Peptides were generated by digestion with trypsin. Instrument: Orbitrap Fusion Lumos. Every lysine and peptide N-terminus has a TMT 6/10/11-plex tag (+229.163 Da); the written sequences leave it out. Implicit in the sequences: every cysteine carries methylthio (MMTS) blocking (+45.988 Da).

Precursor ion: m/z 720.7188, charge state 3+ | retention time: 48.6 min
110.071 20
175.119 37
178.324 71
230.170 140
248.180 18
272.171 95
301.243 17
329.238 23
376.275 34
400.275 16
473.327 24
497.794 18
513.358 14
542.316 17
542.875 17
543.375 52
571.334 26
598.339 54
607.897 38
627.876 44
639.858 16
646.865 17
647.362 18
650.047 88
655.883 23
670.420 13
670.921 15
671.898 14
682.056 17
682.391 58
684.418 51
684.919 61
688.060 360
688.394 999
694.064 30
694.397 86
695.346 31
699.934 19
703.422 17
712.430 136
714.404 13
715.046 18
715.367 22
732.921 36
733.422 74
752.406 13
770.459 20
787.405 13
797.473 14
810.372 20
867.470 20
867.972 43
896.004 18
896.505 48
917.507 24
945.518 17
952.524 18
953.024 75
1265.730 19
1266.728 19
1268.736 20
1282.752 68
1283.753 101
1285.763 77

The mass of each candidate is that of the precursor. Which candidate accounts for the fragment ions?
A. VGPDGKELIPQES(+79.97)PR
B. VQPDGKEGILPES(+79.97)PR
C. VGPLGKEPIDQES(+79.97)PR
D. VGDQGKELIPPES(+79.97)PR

A fits best. The number of matched b and y ions is 7 for A, 3 for B, 3 for C and 5 for D.

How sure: near certain, 99%
Ion assignments: 175.119 is y1, 230.170 is intact tag, 272.171 is y2, 301.243 is a1, 329.238 is b1, 571.334 is b7 2+, 598.339 is b4, 627.876 is b8 2+, 684.418 is b9 2+, 684.919 is b9 2+ isotope, 688.060 is parent-H3PO4 3+, 695.346 is y6-H3PO4, 715.046 is parent-NH3 3+, 732.921 is y11-H3PO4 2+, 867.470 is y14-H3PO4 2+, 896.004 is b13-H3PO4 2+